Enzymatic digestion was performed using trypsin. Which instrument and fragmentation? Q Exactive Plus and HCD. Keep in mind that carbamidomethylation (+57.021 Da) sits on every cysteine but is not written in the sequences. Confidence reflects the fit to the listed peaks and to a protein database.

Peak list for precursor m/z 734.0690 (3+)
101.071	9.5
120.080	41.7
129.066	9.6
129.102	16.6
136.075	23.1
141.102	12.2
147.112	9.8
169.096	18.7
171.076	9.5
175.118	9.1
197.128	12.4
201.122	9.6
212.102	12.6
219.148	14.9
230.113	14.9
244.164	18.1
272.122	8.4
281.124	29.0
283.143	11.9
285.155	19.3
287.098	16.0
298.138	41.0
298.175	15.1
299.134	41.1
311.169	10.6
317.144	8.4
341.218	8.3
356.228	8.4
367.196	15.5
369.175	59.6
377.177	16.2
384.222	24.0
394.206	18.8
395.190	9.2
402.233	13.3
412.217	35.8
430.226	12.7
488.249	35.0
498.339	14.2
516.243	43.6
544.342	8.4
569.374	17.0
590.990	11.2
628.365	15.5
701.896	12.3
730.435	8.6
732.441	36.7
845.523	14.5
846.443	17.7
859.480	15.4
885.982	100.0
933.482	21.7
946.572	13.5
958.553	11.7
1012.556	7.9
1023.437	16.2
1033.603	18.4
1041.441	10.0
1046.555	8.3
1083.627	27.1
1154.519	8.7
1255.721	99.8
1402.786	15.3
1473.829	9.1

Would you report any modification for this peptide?
No modification to report.

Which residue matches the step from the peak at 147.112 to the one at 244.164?
Spacing 97.052 -> proline (P), residue mass 97.053.

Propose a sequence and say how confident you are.
GATSLPAEAFPSLVESVATKPK
Estimated probability: 0.99

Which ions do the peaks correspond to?
a2 at 101.071 | F immonium at 120.080 | b2 at 129.066 | y1-18 at 129.102 | y1 at 147.112 | b3-18 at 212.102 | b3 at 230.113 | y2 at 244.164 | int. AEA at 272.122 | int. PAE at 298.138 | int. SLP at 298.175 | b4-18 at 299.134 | b4 at 317.144 | int. PAEA at 369.175 | a5 at 402.233 | b5-18 at 412.217 | b5 at 430.226 | int. PAEAF at 516.243 | y5 at 544.342 | y12(2+) at 628.365 | y13(2+) at 701.896 | y7 at 730.435 | y8 at 859.480 | y17(2+) at 885.982 | y9 at 958.553 | y12 at 1255.721 | y13 at 1402.786 | y14 at 1473.829

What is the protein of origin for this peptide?
Uncharacterized protein (AXG93_517s1380, A0A176VJN6), residues 24 to 45.